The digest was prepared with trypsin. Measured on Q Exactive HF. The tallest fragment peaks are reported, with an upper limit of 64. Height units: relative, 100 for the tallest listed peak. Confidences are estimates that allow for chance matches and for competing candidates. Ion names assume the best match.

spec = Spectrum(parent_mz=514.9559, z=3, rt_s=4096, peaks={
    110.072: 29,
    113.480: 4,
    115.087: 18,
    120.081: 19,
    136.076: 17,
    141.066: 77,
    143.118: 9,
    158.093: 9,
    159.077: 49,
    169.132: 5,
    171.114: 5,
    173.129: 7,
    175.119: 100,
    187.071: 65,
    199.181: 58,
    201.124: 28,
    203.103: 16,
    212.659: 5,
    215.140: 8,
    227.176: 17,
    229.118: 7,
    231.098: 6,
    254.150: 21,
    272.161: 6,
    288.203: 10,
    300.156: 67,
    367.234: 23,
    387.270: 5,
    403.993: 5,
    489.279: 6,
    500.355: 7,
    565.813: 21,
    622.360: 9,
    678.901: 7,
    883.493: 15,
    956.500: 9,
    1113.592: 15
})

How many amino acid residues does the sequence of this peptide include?
A total of 13 residues.

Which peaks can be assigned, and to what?
y1 +R at 175.119, y2 +L at 288.203, y3 +V at 387.270, y4 +L at 500.355, y9^2+ at 565.813, y10^2+ +I at 622.360, y11^2+ +L at 678.901, b2 +AD at 187.071, b3 +L at 300.156, y1-NH3 at 158.093, y7-NH3 at 883.493, y9-NH3 at 1113.592, a2 at 159.077, a3 at 272.161, internal LI-CO at 199.181, internal DL-CO at 201.124, internal TE-CO at 203.103, internal IT at 215.140, internal LI at 227.176, internal DL at 229.118, internal TE at 231.098

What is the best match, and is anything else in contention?
* ADLITEDERLVLR, 99%

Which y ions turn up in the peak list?
y1, y2, y3, y4, y9, y10 and y11.